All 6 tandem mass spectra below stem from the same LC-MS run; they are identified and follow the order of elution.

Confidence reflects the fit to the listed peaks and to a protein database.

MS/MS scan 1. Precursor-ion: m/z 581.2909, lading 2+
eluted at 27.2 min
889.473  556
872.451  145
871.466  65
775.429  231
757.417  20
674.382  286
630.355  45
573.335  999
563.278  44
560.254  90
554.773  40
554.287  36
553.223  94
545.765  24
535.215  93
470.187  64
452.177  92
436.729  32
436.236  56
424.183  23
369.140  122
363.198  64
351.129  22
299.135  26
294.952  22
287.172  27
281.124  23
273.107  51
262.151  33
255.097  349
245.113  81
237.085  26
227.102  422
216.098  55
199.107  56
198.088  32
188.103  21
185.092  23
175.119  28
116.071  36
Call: [Acetyl]-TENTTPITSR
P(correct): 0.99
Close rivals: none in contention
Calculated monoisotopic mass: 1160.5673 Da | Precursor mass error: -0.1 ppm
Fragment matches: a1+ (116.071), y1+ (175.119), int(NT-CO) (188.103), int(NT-H2O) (198.088), int(TP) (199.107), int(NT) (216.098), a2+ (245.113), b2-H2O+ (255.097), y2+ (262.151), b2+ (273.107), y5++ (287.172), y3+ (363.198), b3-H2O+ (369.140), y8-H2O++ (436.236), y8-NH3++ (436.729), b4-H2O+ (470.187), y5+ (573.335), y6+ (674.382), y7-H2O+ (757.417), y7+ (775.429), y8-H2O+ (871.466), y8-NH3+ (872.451), y8+ (889.473)

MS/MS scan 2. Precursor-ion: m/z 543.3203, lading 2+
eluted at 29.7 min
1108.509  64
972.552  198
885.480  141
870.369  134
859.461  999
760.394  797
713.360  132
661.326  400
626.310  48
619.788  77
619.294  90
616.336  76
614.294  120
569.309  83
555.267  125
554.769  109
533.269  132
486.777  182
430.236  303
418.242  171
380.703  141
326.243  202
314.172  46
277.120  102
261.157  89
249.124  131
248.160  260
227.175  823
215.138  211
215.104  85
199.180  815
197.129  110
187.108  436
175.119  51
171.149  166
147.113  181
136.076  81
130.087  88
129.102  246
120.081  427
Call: ILVVQDRN[Deamidated]K
P(correct): 0.98
Close rivals: none in contention
Calculated monoisotopic mass: 1084.6241 Da | Precursor mass error: +1.8 ppm
Fragment matches: y1-H2O+ (129.102), y1-NH3+ (130.087), y1+ (147.113), a2+ (199.180), b2+ (227.175), b3+ (326.243), y6++ (380.703), y3+ (418.242), y7++ (430.236), y8++ (486.777), y4+ (533.269), y5+ (661.326), y6+ (760.394), y7+ (859.461), y8+ (972.552)

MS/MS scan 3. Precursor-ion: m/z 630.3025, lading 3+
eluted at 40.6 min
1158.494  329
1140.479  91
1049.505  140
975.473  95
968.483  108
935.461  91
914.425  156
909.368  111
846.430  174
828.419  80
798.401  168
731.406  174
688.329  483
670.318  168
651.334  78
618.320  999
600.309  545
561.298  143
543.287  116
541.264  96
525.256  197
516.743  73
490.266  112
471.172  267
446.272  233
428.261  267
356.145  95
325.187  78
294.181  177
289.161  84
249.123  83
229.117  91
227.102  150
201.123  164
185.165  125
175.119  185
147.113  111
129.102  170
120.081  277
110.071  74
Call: FPGGLSEPEEDIGDTAVR
P(correct): 0.90
Close rivals: none in contention
Calculated monoisotopic mass: 1887.8850 Da | Precursor mass error: +0.3 ppm
Fragment matches: F immonium (120.081), y1+ (175.119), int(LS) (201.123), int(EP) (227.102), int(DI) (229.117), int(PGGL) (325.187), int(EPE) (356.145), y4-H2O+ (428.261), y4+ (446.272), int(PEED) (471.172), int(PGGLSE) (541.264), y5-H2O+ (543.287), y5+ (561.298), y6-H2O+ (600.309), y6+ (618.320), b7-H2O+ (670.318), b7+ (688.329), y7+ (731.406), y8-H2O+ (828.419), y8+ (846.430), b9+ (914.425), y9+ (975.473), b11-H2O+ (1140.479), b11+ (1158.494)

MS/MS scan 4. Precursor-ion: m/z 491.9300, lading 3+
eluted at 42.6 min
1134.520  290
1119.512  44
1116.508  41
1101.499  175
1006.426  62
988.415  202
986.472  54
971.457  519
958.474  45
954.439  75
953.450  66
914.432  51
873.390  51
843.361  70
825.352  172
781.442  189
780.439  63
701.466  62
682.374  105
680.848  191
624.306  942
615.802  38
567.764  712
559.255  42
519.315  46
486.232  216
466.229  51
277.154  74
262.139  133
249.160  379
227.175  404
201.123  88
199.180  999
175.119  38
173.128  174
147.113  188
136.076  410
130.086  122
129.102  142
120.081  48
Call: LLLYGYREGFDK
P(correct): 0.99
Close rivals: none in contention
Calculated monoisotopic mass: 1472.7664 Da | Precursor mass error: +1.2 ppm
Fragment matches: F immonium (120.081), y1-H2O+ (129.102), y1-NH3+ (130.086), Y immonium (136.076), y1+ (147.113), a2+ (199.180), b2+ (227.175), int(LY-CO) (249.160), y2+ (262.139), int(LY) (277.154), y4+ (466.229), y8++ (486.232), y9-NH3++ (559.255), y9++ (567.764), y10++ (624.306), y11++ (680.848), y7+ (914.432), y8-H2O+ (953.450), y8-NH3+ (954.439), y8+ (971.457), y9-H2O+ (1116.508), y9+ (1134.520)

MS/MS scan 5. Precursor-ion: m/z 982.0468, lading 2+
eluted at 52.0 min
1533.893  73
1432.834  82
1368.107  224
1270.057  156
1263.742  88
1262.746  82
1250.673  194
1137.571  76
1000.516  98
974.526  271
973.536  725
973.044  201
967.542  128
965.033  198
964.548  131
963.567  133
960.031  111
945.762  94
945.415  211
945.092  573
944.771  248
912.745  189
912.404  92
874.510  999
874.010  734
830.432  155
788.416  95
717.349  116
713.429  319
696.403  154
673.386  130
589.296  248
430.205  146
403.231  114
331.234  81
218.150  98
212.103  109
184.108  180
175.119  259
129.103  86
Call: SEGRTAVWLHIPILQSR
P(correct): 0.99
Close rivals: none in contention
Calculated monoisotopic mass: 1962.0799 Da | Precursor mass error: -0.4 ppm
Fragment matches: y1+ (175.119), b4+ (430.205), y6-NH3+ (696.403), y6+ (713.429), y15++ (874.010), y15++ iso1 (874.510), y8+ (963.567), p-H2O++ (973.044), p-NH3++ (973.536), b9+ (1000.516), b10+ (1137.571), b11+ (1250.673), y10+ (1262.746), y10+ iso1 (1263.742), y12+ (1432.834), y13+ (1533.893)

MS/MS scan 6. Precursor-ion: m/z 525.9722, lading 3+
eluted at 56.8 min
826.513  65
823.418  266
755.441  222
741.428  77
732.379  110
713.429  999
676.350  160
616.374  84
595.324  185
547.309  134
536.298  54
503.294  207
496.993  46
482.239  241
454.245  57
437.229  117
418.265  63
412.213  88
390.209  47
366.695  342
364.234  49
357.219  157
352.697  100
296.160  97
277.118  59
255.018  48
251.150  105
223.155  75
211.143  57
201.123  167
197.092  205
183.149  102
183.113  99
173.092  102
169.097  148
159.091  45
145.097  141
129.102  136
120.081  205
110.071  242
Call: [Acetyl]-TAVWLHIPILQSR
P(correct): 0.90
Close rivals: none in contention
Calculated monoisotopic mass: 1574.8933 Da | Precursor mass error: +0.9 ppm
Fragment matches: H immonium (110.071), W immonium (159.091), int(IP-CO) (183.149), b2-H2O+ (197.092), int(IP) (211.143), int(LH-CO) (223.155), int(LH) (251.150), b3-H2O+ (296.160), y6++ (357.219), int(LHI) (364.234), b6-H2O++ (366.695), y3+ (390.209), int(WLH) (437.229), b4-H2O+ (482.239), y4+ (503.294), int(VWLH) (536.298), b5-H2O+ (595.324), y5+ (616.374), y6+ (713.429), b6-H2O+ (732.379), y7+ (826.513)
Probable co-eluting peptide: EVFEETGIK [z=2] - y4+ (418.265), y5+ (547.309), y6+ (676.350), y7+ (823.418)

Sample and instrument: Material from Homo sapiens was analysed. Proteolysis: trypsin. The data were collected using HCD fragmentation.